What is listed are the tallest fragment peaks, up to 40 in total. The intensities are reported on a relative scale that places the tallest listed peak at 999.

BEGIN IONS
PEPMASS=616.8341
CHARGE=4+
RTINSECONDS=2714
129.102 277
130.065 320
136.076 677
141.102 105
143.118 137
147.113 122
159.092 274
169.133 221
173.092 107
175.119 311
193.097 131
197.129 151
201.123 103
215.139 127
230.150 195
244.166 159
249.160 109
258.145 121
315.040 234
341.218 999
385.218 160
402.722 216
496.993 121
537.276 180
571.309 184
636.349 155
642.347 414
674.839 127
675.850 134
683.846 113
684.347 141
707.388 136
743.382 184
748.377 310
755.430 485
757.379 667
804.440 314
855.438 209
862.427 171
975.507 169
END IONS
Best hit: LRDKQWH[Oxidation]LEGSFPVLATEPPK
Chance of being right: 20%
Could also be: LRDKQW[Oxidation]HLEGSFPVLATEPPK 15%; none of these 65%
Interpreted peaks under the best match: 147.113: y1 | 244.166: y2 | 341.218: y3 | 571.309: y5 | 642.347: y6 | 755.430: y7 | 385.218: b3 | 683.846: b11 2+ | 757.379: b12 2+ | 855.438: b14 2+ | 129.102: y1-H2O | 674.839: b11-H2O 2+ | 748.377: b12-H2O 2+ | 169.133: PV-CO internal | 173.092: AT internal | 197.129: PV internal | 159.092: Imm-W | 684.347: b11 2+ 13C

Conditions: The material is from Homo sapiens. The sample: material: lens fiber cells; extract: urea-insoluble fraction; lens region: inner nucleus. Proteolysis was carried out with trypsin. Recorded with HCD fragmentation (instrument: Q Exactive).